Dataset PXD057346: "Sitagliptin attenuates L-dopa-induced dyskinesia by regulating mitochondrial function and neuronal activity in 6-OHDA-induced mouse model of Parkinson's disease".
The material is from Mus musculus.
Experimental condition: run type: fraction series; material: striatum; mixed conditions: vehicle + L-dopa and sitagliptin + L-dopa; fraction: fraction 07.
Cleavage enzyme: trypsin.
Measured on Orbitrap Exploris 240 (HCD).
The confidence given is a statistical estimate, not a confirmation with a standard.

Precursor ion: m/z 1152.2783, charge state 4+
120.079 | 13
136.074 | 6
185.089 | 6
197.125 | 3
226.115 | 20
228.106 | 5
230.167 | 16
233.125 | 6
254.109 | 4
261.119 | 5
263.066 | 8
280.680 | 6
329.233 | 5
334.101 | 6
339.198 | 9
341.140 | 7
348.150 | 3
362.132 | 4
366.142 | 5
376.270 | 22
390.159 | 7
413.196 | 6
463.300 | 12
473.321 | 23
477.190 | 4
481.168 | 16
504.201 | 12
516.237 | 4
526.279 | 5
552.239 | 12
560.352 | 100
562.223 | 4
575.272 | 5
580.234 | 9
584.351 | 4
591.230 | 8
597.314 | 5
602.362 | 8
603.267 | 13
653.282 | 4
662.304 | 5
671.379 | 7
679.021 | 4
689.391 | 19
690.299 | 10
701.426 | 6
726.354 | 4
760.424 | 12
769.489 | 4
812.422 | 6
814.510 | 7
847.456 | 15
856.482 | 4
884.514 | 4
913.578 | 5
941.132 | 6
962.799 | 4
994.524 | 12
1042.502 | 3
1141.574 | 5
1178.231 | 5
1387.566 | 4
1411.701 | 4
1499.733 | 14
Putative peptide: FAM[+15.9949]DVPVSELAETDENSDPQIISPYENVPSSSFFSAEPSK[+229.1629] (0.90)
Elemental formula: C200[13C]4H306N45[15N]O73S | Calculated mass: 4605.1472 Da | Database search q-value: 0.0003 | Protein match: Ankyrin-2 (Ank2, Q8C8R3) | Location: 2861-2900 | Measured neutral mass: 4605.084 Da | Residues whose order the peaks leave open: F1-M3, P6-V28, P29-F33
Matched peaks:
120.079	imm F
136.074	imm Y
185.089	SP internal
197.125	VP internal
226.115	PQ internal
230.167	tag ion
233.125	PY-CO internal
261.119	PY internal
263.066	M[+15.9949]D internal
280.680	y3++
334.101	AM[+15.9949]D internal
339.198	PQI internal
341.140	DPQ internal
348.150	SPY internal
362.132	M[+15.9949]DV internal
366.142	b3+
376.270	y1+
390.159	PYE internal
413.196	PVSE internal
463.300	y2+
477.190	SPYE internal
481.168	b4+
504.201	PYEN internal
516.237	b5-CH4SO+
526.279	PVSEL internal
552.239	a5+
560.352	y3+
562.223	b5-H2O+
580.234	b5+
597.314	PVSELA internal
603.267	PYENV internal
653.282	PSSSFF internal
671.379	y4-H2O+
689.391	y4+
760.424	y5+
847.456	y6+
994.524	y7+
1042.502	y17-H2O++
1499.733	y12+